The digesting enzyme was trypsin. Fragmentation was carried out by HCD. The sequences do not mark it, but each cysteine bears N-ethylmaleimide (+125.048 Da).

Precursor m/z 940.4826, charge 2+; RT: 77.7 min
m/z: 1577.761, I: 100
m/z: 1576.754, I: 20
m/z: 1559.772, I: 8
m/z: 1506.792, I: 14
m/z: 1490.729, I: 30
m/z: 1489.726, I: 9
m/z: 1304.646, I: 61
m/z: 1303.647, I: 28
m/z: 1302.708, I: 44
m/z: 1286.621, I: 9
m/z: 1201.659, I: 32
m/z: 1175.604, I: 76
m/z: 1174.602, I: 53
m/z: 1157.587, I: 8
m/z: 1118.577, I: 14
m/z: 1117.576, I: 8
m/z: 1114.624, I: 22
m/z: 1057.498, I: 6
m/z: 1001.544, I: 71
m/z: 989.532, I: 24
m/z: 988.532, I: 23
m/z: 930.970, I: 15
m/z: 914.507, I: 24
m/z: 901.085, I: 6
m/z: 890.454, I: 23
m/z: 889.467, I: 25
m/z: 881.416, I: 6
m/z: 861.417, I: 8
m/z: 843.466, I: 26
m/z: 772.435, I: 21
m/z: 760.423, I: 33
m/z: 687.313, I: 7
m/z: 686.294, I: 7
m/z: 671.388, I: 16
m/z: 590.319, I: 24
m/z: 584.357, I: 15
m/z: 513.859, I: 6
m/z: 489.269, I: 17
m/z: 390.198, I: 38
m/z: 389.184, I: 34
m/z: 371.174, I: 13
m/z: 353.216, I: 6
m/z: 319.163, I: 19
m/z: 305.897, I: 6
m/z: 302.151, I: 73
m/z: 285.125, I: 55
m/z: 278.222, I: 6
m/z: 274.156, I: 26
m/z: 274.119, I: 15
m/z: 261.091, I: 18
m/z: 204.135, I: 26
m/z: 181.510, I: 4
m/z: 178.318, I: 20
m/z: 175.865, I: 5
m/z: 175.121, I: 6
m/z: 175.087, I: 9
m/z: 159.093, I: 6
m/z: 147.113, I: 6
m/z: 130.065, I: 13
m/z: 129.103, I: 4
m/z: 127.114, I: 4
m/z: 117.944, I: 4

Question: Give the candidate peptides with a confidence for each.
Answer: MELGFTSLSAATSPAQLR
Est. probability: 99%

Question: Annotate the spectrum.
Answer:
* 1001.544 = y10
* 1302.708 = y13
* 1201.659 = y12
* 843.466 = y8
* 914.507 = y9
* 1114.624 = y11
* 772.435 = y7
* 261.091 = b2
* 671.388 = y6
* 584.357 = y5
* 1506.792 = y15
* 861.417 = b8-H2O
* 175.121 = y1

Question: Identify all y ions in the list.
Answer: y1, y5, y6, y7, y8, y9, y10, y11, y12, y13 and y15.

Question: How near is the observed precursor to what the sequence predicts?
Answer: Expected m/z 940.4828; deviation -0.2 ppm.